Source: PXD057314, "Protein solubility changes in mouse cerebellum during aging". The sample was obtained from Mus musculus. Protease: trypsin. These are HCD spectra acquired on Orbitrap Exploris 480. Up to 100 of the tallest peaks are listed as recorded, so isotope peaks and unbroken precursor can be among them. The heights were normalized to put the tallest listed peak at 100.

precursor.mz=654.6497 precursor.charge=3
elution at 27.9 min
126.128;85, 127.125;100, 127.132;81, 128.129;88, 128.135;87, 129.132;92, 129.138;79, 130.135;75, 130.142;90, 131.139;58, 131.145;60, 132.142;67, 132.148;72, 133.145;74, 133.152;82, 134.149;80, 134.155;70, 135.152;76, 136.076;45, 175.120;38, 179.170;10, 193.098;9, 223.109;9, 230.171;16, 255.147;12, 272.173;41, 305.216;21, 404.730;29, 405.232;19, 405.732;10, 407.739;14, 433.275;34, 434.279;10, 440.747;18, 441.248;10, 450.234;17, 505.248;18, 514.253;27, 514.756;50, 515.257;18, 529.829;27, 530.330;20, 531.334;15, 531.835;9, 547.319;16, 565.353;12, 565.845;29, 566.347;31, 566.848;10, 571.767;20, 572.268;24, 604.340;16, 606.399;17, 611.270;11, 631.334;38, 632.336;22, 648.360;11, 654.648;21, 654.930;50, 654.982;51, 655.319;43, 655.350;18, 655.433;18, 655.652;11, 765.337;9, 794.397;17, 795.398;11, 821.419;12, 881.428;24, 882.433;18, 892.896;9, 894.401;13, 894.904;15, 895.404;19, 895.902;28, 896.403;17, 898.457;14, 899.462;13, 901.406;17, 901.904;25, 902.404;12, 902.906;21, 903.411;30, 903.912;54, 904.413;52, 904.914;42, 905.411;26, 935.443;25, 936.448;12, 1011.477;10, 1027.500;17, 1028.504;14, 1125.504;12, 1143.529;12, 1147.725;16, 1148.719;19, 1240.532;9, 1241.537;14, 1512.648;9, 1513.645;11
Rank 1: [+304.2071]-QNGTDDESYGYRPR
Probability: 0.99
Other candidates: none found
Elemental formula: C76[13C]7H125N23[15N]2O30
Calculated mass: 1960.9200 Da
Intensity explained: 66%
Backbone bonds with an ion: 9 of 13
From protein: FRY like transcription coactivator (Fryl, F8VQ05)
Observed mass: 1960.927 Da
Stretches of unproven order: T4-D5, S8-Y9, G10-R12
Annotation: 126.128 -> tag reporter, 127.125 -> tag reporter, 127.132 -> tag reporter, 128.129 -> tag reporter, 128.135 -> tag reporter, 129.132 -> tag reporter, 129.138 -> tag reporter, 130.135 -> tag reporter, 130.142 -> tag reporter, 131.139 -> tag reporter, 131.145 -> tag reporter, 132.142 -> tag reporter, 132.148 -> tag reporter, 133.145 -> tag reporter, 133.152 -> tag reporter, 134.149 -> tag reporter, 134.155 -> tag reporter, 135.152 -> tag reporter, 136.076 -> immonium Y, 175.120 -> y1, 255.147 -> y2-NH3, 272.173 -> y2, 305.216 -> cleaved tag, 433.275 -> b1, 434.279 -> b1 M+1, 505.248 -> y8-H2O++, 514.253 -> y8++, 547.319 -> b2, 571.767 -> y9++, 572.268 -> y9++ M+1, 604.340 -> b3, 631.334 -> y5-NH3, 632.336 -> y5-NH3 M+1, 648.360 -> y5, 654.648 -> prec+++, 765.337 -> y13++, 794.397 -> y6-NH3, 795.398 -> y6-NH3 M+1, 881.428 -> y7-NH3, 882.433 -> y7-NH3 M+1, 898.457 -> y7, 899.462 -> y7 M+1, 935.443 -> b6, 936.448 -> b6 M+1, 1027.500 -> y8, 1028.504 -> y8 M+1, 1125.504 -> y9-NH3, 1240.532 -> y10-NH3, 1241.537 -> y10-NH3 M+1, 1512.648 -> y13-NH3, 1513.645 -> y13-NH3 M+1